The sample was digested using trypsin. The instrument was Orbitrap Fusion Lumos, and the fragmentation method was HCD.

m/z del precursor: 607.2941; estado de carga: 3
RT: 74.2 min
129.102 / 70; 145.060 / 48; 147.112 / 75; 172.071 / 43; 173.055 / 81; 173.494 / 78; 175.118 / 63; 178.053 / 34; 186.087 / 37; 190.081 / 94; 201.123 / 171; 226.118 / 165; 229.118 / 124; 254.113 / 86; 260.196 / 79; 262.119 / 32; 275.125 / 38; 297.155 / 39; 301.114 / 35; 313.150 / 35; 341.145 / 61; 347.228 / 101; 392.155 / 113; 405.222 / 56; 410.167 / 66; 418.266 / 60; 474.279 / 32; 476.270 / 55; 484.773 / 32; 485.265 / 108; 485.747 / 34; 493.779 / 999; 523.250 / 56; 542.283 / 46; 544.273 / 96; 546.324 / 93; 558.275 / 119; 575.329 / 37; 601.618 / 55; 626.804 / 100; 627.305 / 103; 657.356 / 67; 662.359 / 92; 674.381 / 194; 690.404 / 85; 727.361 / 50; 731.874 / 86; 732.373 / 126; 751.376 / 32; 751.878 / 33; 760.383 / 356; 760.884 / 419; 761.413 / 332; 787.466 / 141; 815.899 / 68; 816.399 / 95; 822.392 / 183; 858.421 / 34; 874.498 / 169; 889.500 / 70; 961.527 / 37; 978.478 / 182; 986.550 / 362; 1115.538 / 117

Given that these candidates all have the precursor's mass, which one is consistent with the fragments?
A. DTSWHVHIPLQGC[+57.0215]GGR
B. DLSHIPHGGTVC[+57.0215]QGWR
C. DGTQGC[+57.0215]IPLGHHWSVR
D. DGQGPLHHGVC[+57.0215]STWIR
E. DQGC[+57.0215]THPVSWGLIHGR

Answer: D, DGQGPLHHGVC[+57.0215]STWIR. Count of matched b and y ions: 1 for A, 2 for B, 2 for C, 13 for D and 3 for E.

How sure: 99%
Annotated peaks:
- y1, 175.118
- y3, 474.279
- y4, 575.329
- y5, 662.359
- y6, 822.392
- y8, 978.478
- y9, 1115.538
- y9²⁺, 558.275
- y10²⁺, 626.804
- y12²⁺, 731.874
- y13²⁺, 760.383
- b2, 173.055
- b3, 301.114
- y13-H2O²⁺, 751.376
- y13-NH3²⁺, 751.878
- y14-NH3²⁺, 815.899
- a2, 145.060
- parent-NH3³⁺, 601.618
- internal GPLH, 405.222
- internal PLHH, 485.265
- internal PLHHG, 542.283
- y10²⁺ iso1, 627.305
- y12²⁺ iso1, 732.373
- y13²⁺ iso1, 760.884
- y14-NH3²⁺ iso1, 816.399
Apparently also in the isolation window: VEPQATISEIK, 2+, precursor 607.83. Ions: y1 147.112, b2 229.118, y2 260.196, y4 476.270, y6 690.404, y8 889.500, y9 986.550